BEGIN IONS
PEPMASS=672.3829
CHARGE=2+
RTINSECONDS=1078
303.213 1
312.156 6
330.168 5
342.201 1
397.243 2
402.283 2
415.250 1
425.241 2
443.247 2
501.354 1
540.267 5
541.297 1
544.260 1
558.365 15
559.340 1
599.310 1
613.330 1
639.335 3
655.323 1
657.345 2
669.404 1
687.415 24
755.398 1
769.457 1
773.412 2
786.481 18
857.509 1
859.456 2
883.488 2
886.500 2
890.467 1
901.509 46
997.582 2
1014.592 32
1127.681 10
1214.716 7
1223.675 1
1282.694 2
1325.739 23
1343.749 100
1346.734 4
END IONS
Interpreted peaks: p = 1343.749, y8 = 901.509, y9 = 1014.592, y6 = 687.415, y7 = 786.481, y5 = 558.365, y10 = 1127.681, y11 = 1214.716, b3-H2O = 312.156, b3 = 330.168, b5-H2O = 540.267, b6-H2O = 639.335, b4-H2O = 425.241, y3 = 402.283, b6 = 657.345, y9-NH3 = 997.582, b4 = 443.247, y8-H2O = 883.488, y4 = 501.354, y6-H2O = 669.404, IID internal = 342.201, y2 = 303.213, y7-NH3 = 769.457
Peptide: ESIIDVEGVVRK [0.99]
PTMs: none; Chemical formula: C58H102N16O20; Calculated mass: 1342.7456 Da; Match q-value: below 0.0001; Source protein: Aspartate--tRNA ligase, cytoplasmic (Dars1, Q922B2); Order not shown by the fragments: R11-K12

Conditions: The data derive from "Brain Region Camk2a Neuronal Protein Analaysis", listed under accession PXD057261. Taxonomy: Mus musculus. Recorded for this sample: extract: BONCAT-labelled protein enrichment (DBCO beads). Enzyme: trypsin. Analysis was carried out on timsTOF Pro.